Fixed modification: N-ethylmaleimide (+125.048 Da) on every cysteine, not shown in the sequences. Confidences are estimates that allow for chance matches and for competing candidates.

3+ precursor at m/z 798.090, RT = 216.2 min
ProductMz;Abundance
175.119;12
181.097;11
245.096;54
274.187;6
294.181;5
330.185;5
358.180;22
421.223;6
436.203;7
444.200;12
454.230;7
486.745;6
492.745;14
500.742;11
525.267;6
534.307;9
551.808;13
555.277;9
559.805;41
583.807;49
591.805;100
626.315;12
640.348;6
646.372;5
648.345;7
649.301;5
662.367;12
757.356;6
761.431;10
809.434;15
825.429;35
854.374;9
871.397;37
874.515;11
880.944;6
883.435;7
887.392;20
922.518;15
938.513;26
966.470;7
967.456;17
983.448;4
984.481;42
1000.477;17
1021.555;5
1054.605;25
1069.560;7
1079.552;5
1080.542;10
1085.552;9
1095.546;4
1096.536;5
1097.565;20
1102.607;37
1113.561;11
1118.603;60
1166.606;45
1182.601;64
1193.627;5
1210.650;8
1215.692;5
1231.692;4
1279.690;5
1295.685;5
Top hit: TPLNEAMNLLLPM[Oxidation]IYQLM[Oxidation]VR
Confidence: near certain
Mods: oxidation on M13 and oxidation on M18
Intensity explained: 67%
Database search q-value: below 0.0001
Organism: Drosophila melanogaster
Matched peaks: 175.119 = y1, 274.187 = y2, 421.223 = y3, 534.307 = y4, 662.367 = y5, 825.429 = y6, 938.513 = y7, 1085.552 = y8, 1182.601 = y9, 591.805 = y9(2+), 1295.685 = y10, 648.345 = y10(2+), 761.431 = y12(2+), 555.277 = b5, 626.315 = b6, 757.356 = b7, 871.397 = b8, 984.481 = b9, 1097.565 = b10, 1210.650 = b11, 874.515 = y7-CH4SO, 1021.555 = y8-CH4SO, 1118.603 = y9-CH4SO, 559.805 = y9-CH4SO(2+), 1231.692 = y10-CH4SO, 181.097 = b2-H2O, 294.181 = b3-H2O, 854.374 = b8-NH3, 966.470 = b9-H2O, 967.456 = b9-NH3, 1079.552 = b10-H2O, 1080.542 = b10-NH3, 1193.627 = b11-NH3, 245.096 = int(PM[Oxidation]), 358.180 = int(LPM[Oxidation]), 454.230 = int(PLNE), 525.267 = int(PLNEA), 649.301 = int(PM[Oxidation]IYQ)

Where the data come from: The origin of the sample is Drosophila melanogaster. Experimental condition: strain: S2R+; material: cells; genotype: control knockdown (lacZ dsRNA). The protease used was trypsin. Instrument: Q Exactive Plus (fragmentation by HCD).